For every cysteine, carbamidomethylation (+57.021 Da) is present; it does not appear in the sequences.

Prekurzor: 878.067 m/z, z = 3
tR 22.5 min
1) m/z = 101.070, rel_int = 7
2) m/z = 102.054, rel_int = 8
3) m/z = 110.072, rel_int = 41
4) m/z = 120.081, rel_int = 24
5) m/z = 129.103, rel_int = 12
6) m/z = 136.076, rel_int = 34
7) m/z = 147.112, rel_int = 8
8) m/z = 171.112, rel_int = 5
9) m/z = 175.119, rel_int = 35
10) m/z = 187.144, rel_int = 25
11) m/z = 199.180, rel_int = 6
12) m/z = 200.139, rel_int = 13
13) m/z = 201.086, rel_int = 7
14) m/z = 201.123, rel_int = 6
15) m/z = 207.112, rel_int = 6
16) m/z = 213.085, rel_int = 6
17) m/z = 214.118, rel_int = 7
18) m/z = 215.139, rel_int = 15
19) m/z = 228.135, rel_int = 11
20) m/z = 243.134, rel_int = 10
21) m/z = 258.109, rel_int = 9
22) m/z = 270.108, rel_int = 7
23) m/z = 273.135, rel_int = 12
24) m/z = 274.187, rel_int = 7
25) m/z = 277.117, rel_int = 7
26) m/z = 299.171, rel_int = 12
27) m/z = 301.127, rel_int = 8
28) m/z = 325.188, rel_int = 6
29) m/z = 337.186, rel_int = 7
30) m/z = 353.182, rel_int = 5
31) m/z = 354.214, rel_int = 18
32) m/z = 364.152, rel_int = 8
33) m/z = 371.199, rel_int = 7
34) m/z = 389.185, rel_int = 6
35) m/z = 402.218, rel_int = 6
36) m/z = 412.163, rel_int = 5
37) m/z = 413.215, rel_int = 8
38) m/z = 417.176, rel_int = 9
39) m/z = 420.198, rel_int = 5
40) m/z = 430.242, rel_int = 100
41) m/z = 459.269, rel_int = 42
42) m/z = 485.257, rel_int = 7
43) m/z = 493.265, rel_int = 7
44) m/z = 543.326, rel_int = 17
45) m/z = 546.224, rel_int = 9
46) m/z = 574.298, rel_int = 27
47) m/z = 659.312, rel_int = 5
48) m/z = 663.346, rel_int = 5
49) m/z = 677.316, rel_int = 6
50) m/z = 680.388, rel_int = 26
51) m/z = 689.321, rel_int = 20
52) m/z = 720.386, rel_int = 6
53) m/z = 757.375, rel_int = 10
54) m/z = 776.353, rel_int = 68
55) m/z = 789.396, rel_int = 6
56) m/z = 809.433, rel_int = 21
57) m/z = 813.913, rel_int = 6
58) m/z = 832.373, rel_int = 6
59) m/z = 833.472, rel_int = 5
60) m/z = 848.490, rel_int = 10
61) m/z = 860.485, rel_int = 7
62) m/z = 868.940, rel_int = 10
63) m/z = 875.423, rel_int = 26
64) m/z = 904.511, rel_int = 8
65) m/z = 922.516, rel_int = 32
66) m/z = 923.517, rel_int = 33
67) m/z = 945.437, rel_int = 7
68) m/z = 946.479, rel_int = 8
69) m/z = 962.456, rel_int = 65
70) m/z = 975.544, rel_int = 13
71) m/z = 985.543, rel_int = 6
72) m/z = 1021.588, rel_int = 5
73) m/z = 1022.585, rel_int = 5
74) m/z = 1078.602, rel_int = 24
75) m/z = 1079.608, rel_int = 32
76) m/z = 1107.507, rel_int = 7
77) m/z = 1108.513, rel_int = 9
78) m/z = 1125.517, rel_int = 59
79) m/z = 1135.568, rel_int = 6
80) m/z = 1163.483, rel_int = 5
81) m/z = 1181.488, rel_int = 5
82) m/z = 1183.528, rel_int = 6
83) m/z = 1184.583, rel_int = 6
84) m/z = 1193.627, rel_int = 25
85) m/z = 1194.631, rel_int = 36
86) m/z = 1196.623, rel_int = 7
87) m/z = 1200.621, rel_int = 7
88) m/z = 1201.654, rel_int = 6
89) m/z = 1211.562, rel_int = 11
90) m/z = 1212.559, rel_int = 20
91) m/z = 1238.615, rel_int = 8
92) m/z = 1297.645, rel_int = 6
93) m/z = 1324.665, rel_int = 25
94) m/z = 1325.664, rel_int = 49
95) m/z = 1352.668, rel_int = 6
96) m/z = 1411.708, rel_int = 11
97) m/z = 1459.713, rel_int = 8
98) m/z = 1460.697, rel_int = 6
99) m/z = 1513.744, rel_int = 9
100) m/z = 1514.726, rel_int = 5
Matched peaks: y1+ at 175.119 | y2+ at 274.187 | y4+ at 459.269 | y5+ at 574.298 | y6+ at 689.321 | y7+ at 776.353 | y8+ at 875.423 | y9+ at 962.456 | y10+ at 1125.517 | y11+ at 1238.615 | y12+ at 1352.668 | b2+ at 201.086 | b6+ at 677.316 | b10+ at 1181.488 | y9-NH3+ at 945.437 | y10-H2O+ at 1107.507 | b3-H2O+ at 270.108 | b4-H2O+ at 417.176 | b5-H2O+ at 546.224 | b6-H2O+ at 659.312 | b10-H2O+ at 1163.483 | a1+ at 102.054 | int(SFE) at 364.152 | Imm-Q at 101.070 | Imm-F at 120.081 | Imm-Y at 136.076 | y10-H2O+ iso1 at 1108.513
Assignment: EASFELCNTEVNIYSVSDDGQVR [99%]
Modifications: only the fixed ones
Elemental formula: C110H170N30O43S
Calculated monoisotopic mass: 2631.1759 Da
Intensity explained: 35%
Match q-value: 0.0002
Protein match: Lipoprotein (VC_0942, Q9KTG0)
Taxon: Vibrio cholerae
Neutral mass: 2631.179 Da
Residues the ladder does not order: E1-A2, S3-L6, C7-E10, G20-Q21

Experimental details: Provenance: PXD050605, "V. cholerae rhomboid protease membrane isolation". Source organism: Vibrio cholerae O1 biovar El Tor str. N16961. Experimental condition: strain: N16961; material: membrane fraction; fraction: gel band 10. Protein cleavage by trypsin. MS/MS acquired on Orbitrap Fusion Lumos.